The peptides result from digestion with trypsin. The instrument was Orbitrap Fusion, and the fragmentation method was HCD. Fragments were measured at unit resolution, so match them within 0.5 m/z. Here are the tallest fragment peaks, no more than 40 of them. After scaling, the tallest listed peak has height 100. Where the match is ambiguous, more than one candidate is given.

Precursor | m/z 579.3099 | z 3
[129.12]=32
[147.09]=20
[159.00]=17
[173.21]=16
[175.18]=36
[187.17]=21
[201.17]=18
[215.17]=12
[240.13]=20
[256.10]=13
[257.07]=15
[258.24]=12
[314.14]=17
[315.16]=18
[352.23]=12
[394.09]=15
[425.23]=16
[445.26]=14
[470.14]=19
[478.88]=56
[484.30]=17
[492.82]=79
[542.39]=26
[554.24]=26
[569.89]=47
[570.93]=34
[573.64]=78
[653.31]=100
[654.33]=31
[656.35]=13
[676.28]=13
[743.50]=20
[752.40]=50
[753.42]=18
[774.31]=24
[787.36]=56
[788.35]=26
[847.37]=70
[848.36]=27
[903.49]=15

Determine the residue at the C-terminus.
R = arginine.

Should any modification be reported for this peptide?
No, there is none to report.

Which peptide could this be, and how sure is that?
#1 RMFAAVGNHVVELHR [firm]

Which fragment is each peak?
175.18 [y(1) +R], 425.23 [y(3) +LH], 554.24 [y(4) +E], 653.31 [y(5) +V], 752.40 [y(6) +V], 445.26 [y(7)++ +H], 676.28 [b(6)], 847.37 [b(8) +GN], 492.82 [b(9)++ +H], 542.39 [b(10)++ +V], 656.35 [b(12)++ +VE], 129.12 [a(1)], 573.64 [precursor-H2O+++], 654.33 [y(5) iso1], 753.42 [y(6) iso1], 848.36 [b(8) iso1]

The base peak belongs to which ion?
It is y(5) at m/z 653.31: the last 5 residues (VELHR), charge 1+.

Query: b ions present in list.
b6, b8, b9, b10 and b12.

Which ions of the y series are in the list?
y1, y3, y4, y5, y6 and y7.

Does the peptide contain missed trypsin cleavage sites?
1 missed, following R1.